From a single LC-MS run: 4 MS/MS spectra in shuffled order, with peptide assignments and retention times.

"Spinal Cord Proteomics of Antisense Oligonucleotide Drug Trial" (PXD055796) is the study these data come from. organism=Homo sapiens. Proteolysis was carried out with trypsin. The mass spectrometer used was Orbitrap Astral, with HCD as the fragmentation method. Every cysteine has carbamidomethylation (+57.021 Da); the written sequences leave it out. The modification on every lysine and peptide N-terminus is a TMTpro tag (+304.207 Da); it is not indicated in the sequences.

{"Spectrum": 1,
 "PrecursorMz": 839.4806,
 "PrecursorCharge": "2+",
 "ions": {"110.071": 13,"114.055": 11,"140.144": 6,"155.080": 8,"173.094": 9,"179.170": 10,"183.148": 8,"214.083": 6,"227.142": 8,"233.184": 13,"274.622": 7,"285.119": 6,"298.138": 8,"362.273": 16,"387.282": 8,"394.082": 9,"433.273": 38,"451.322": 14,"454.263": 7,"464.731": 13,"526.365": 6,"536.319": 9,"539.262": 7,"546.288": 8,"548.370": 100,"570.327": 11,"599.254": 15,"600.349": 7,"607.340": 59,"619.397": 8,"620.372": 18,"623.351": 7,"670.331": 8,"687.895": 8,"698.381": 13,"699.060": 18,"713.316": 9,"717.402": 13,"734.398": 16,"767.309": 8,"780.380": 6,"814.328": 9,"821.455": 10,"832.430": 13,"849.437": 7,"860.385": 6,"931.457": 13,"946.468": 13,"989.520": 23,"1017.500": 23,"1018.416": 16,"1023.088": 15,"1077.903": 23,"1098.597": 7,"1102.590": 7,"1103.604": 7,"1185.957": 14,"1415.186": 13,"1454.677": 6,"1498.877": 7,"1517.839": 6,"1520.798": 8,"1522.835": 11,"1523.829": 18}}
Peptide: QHFN(+0.98)NALPK
Match probability: 0.90
Competing matches: QHFNN(+0.98)ALPK, 0.05
Same sequence; the site is what is uncertain.
Identified fragments (best match): 548.370 -> y2; 433.273 -> b1; 1017.500 -> b6; 989.520 -> a6; 451.322 -> y1; 110.071 -> imm(H); 717.402 -> b3; 464.731 -> b5-18^2; 832.430 -> b4; 946.468 -> b5; 570.327 -> b2; 623.351 -> y8^2
RT: 3.2 min

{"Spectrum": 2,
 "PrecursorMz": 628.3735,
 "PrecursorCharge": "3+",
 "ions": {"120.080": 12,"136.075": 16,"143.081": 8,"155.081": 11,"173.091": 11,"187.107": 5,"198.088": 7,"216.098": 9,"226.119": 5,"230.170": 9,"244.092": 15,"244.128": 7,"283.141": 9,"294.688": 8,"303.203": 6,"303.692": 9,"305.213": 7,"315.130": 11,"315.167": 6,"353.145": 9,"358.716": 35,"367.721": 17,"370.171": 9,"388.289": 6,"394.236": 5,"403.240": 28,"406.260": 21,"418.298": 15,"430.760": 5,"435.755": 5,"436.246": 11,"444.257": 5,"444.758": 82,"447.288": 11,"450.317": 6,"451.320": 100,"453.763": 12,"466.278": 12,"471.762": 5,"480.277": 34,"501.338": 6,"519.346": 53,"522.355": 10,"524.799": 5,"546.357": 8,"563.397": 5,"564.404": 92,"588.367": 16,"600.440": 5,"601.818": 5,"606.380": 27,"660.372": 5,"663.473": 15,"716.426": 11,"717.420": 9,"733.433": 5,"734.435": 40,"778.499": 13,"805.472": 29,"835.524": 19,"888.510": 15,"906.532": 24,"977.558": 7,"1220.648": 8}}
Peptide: TISQATAAGDVIK
Match probability: 0.99
Identified fragments: 451.320 -> y1; 564.404 -> y2; 519.346 -> b2; 734.435 -> b4; 805.472 -> b5; 606.380 -> b3; 906.532 -> b6; 406.260 -> b1; 835.524 -> y5; 588.367 -> b3-18; 888.510 -> b6-18; 663.473 -> y3; 244.092 -> int AGD; 778.499 -> y4; 173.091 -> int AT; 315.130 -> int AAGD; 155.081 -> int AT-18; 716.426 -> b4-18; 216.098 -> int SQ; 1220.648 -> b10; 143.081 -> int AA; 244.128 -> int ATA; 977.558 -> b7; 305.213 -> intact tag; 198.088 -> int SQ-18; 501.338 -> b2-18; 315.167 -> int ATAA; 226.119 -> int ATA-18
RT: 6.3 min

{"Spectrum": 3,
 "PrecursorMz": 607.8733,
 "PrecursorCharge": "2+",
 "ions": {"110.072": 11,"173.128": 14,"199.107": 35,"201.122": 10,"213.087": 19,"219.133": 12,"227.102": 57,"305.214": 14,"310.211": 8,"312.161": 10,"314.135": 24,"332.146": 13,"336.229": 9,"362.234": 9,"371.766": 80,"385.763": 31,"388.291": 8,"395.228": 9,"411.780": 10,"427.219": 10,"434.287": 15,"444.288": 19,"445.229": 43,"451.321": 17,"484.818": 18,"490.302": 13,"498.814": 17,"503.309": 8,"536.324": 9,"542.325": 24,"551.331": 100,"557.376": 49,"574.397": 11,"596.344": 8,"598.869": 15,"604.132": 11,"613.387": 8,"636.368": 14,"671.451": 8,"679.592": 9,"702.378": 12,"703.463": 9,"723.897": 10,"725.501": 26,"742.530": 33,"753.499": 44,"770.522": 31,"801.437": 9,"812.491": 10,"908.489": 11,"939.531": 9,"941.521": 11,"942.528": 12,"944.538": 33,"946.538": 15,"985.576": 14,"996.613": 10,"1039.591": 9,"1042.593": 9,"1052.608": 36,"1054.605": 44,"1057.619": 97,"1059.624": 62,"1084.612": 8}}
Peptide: RLPVPESI
Match probability: 0.98
Identified fragments: 557.376 -> b2-17; 753.499 -> b4-17; 445.229 -> y4; 770.522 -> b4; 385.763 -> b4^2; 314.135 -> int PES; 542.325 -> b7^2; 498.814 -> b6^2; 598.869 -> precursor-18^2; 434.287 -> b5^2; 305.214 -> intact tag; 490.302 -> b6-17^2; 219.133 -> y2; 574.397 -> b2; 996.613 -> b6; 427.219 -> y4-18; 201.122 -> y2-18; 671.451 -> b3; 310.211 -> int LPV
RT: 7.2 min

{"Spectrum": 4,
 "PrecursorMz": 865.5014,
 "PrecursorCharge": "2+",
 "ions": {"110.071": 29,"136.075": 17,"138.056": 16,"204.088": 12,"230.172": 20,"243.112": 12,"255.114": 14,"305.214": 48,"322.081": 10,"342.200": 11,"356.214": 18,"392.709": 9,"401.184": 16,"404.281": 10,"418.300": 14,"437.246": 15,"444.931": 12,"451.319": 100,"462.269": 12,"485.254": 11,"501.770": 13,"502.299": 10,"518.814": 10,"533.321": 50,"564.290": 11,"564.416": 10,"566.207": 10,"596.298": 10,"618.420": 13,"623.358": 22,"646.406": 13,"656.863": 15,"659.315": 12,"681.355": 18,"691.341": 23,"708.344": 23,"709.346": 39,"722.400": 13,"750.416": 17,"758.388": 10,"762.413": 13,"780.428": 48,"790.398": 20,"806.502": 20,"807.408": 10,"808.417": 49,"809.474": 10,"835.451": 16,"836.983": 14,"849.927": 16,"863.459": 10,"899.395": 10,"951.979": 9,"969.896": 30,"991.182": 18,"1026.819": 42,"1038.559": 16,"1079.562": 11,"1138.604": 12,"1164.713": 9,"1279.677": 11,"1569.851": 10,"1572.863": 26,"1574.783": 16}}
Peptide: LDLYDNQIK
Match probability: 0.99
Identified fragments: 451.319 -> y1; 533.321 -> b2; 305.214 -> intact tag; 806.502 -> y4; 136.075 -> imm(Y); 1038.559 -> b6; 656.863 -> y8^2; 418.300 -> b1; 646.406 -> b3; 618.420 -> a3; 1279.677 -> b8; 809.474 -> b4
RT: 8.5 min